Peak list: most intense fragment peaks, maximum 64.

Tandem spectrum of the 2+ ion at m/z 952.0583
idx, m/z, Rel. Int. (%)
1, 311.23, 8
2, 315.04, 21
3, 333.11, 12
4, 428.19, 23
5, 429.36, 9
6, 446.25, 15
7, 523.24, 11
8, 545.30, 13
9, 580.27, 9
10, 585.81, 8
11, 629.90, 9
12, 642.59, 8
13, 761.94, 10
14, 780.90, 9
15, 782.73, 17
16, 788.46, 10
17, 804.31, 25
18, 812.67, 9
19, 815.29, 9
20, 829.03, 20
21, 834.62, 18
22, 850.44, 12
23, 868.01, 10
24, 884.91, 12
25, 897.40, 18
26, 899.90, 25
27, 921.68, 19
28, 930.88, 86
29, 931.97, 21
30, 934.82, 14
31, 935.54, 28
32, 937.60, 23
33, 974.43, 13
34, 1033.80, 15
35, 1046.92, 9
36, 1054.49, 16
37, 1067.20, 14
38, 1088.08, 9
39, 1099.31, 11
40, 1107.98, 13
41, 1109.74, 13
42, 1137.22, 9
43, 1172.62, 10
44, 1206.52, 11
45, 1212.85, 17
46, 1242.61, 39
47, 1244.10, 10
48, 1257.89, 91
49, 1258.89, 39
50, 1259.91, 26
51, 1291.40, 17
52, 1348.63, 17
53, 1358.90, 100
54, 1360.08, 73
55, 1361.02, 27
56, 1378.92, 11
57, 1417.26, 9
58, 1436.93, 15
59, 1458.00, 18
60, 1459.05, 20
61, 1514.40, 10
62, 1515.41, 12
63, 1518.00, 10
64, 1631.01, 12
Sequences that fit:
- (+43.01)-GMTLVTPLQLLLFASKK (30%)
Identified fragments:
315.04  b3-H2O
333.11  b3
428.19  b4-H2O
429.36  b4-H2O iso1
446.25  b4
545.30  b5
580.27  y5
1257.89  y11
1258.89  y11 iso1
1358.90  y12
1360.08  y12 iso1
1458.00  y13
1459.05  y13 iso1

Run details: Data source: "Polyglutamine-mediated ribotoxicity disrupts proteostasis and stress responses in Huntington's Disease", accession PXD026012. The study's record names Homo sapiens and Mus musculus. Sample details: method: CID, ion trap MS/MS peak list (MaxQuant). The digestion used trypsin. Fragment m/z values are accurate only to about 0.5.